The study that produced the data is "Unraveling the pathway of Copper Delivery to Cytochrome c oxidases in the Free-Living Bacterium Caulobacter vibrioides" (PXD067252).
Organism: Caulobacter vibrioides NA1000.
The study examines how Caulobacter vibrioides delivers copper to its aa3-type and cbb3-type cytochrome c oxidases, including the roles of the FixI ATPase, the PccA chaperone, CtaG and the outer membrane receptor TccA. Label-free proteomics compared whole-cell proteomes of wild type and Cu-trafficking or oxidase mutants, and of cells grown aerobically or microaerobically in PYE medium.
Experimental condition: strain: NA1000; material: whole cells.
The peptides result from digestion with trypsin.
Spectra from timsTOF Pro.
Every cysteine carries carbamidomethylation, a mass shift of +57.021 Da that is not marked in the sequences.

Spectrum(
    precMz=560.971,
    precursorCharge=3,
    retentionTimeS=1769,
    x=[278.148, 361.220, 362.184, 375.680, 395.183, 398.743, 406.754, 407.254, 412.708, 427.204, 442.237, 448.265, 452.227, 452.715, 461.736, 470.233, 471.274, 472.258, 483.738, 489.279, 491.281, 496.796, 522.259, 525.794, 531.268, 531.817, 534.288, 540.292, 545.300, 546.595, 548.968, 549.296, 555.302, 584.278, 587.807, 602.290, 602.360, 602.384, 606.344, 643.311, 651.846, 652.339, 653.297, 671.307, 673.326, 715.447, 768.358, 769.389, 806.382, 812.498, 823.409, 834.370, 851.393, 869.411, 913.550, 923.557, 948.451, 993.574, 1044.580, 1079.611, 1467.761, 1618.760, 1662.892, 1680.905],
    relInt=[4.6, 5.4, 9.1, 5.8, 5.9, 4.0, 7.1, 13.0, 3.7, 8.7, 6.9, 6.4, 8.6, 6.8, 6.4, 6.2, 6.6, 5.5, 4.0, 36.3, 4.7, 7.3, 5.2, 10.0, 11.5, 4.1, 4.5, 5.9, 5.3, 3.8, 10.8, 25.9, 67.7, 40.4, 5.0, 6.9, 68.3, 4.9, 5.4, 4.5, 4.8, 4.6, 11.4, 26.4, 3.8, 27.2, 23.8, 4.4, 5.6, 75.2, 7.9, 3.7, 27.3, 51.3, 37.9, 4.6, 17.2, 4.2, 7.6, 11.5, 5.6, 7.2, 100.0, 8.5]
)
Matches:
  RDPTNSPTPLIQVSR, probability 0.99
Modified residues: none | Formula: C71H121N23O24 | Intensity explained: 67% | Cleavages seen: 9 of 14 | Neutral mass: 1679.891 Da
Ions assigned:
m/z 812.498: y7
m/z 602.360: y5
m/z 555.302: prec-NH3^3+
m/z 869.411: b8
m/z 584.278: b5
m/z 913.550: y8
m/z 489.279: y4
m/z 851.393: b8-H2O
m/z 715.447: y6
m/z 671.307: b6
m/z 768.358: b7
m/z 948.451: b9-H2O
m/z 1079.611: y10-H2O
m/z 531.268: b10-H2O^2+
m/z 653.297: b6-H2O
m/z 452.227: b4-H2O
m/z 1680.905: prec
m/z 496.796: y9-H2O^2+
m/z 406.754: y7^2+
m/z 471.274: y4-H2O
m/z 448.265: y8-H2O^2+
m/z 470.233: b4
m/z 375.680: b7-H2O^2+
m/z 472.258: y4-NH3
m/z 606.344: y11^2+
m/z 361.220: y3
m/z 587.807: b11-H2O^2+
m/z 651.846: b12-H2O^2+
m/z 652.339: b12-NH3^2+
m/z 993.574: y9-NH3
m/z 483.738: b9^2+